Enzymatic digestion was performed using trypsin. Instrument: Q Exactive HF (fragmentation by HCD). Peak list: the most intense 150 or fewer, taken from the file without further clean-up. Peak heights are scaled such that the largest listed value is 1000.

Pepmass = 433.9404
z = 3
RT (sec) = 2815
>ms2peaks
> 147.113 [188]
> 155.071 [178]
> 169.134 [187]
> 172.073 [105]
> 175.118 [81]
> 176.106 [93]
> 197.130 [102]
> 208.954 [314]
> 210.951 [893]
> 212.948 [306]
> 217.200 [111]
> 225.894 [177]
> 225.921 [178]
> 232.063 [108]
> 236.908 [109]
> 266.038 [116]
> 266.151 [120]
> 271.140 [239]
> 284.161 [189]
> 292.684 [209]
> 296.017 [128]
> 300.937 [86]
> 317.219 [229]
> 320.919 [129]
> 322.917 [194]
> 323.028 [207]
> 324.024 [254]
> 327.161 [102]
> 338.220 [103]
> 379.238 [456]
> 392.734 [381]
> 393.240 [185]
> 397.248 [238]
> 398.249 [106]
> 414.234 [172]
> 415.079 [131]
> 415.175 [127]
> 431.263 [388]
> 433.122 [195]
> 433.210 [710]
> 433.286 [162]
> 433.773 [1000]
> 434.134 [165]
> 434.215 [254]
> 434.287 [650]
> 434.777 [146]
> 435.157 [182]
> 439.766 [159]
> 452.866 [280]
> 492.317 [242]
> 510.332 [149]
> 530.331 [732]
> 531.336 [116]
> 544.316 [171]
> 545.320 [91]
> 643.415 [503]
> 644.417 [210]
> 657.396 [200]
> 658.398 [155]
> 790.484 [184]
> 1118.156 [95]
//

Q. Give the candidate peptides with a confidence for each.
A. IPVSIFLVNGIK (confident)

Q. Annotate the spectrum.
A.
y5	530.331
y6	643.415
b4-H2O	379.238
y4	431.263
b5-H2O	492.317
VNG internal	271.140
b4	397.248
y3	317.219
y6 M+1	644.417
b6	657.396
PVS internal	284.161
y1	147.113
y7	790.484
y4-NH3	414.234
PVSIF internal	544.316
b6 M+1	658.398
b5	510.332
PVS-H2O internal	266.151
y5 M+1	531.336
b4 M+1	398.249
PVSIF internal M+1	545.320

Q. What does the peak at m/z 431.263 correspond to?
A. For m/z 431.263, the assignment is y4: the last 4 residues (NGIK), charge 1+.

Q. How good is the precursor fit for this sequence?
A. The expected m/z is 433.9393, making the error +2.4 ppm.